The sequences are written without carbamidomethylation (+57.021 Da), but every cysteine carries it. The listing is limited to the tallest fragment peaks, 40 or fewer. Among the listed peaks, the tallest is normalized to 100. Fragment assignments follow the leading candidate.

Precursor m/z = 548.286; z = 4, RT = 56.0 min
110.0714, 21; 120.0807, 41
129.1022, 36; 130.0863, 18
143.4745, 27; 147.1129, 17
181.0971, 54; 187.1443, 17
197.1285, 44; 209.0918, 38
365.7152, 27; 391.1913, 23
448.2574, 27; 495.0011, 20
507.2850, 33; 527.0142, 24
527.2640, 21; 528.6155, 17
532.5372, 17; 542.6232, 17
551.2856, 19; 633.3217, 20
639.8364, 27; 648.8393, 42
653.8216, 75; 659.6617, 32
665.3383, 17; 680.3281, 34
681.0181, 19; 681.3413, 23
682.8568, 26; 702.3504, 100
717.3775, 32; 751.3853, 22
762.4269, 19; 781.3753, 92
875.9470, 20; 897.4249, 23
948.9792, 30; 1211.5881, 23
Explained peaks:
y1 +K 147.1129
y4 +M[Oxidation]KE 551.2856
y5 +E 680.3281
y6 +T 781.3753
y6++ 391.1913
y12++ 682.8568
y13++ +H 751.3853
y16++ +FTF 948.9792
y17+++ +P 665.3383
b2 +IT[Dehydrated] 197.1285
b12++ 648.8393
y1-H2O 129.1022
y1-NH3 130.0863
y6-CH4SO 717.3775
b12-H2O++ 639.8364
imm H 110.0714
imm F 120.0807
Putative IDs:
#1 IT[Dehydrated]PFTFHGVISNITEM[Oxidation]KEK | very likely
Mods: dehydration on T2 and oxidation on M16 | Chemical formula: C100H156N24O29S | Backbone bonds with an ion: 9 of 18 | Protein match: Zinc finger protein sdc-3 (sdc-3, P34706) | Location: 1910-1928 | Measured neutral mass: 2189.115 Da

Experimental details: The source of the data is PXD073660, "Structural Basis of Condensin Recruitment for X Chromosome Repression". The sample comes from Caenorhabditis elegans. Experimental condition: treatment: BS3 cross-linking; dose: 0.5 mM BS3; extract: in-gel trypsin digest of cross-linked bands. Enzymatic digestion was performed using trypsin. Mass spectrometer: Orbitrap Ascend.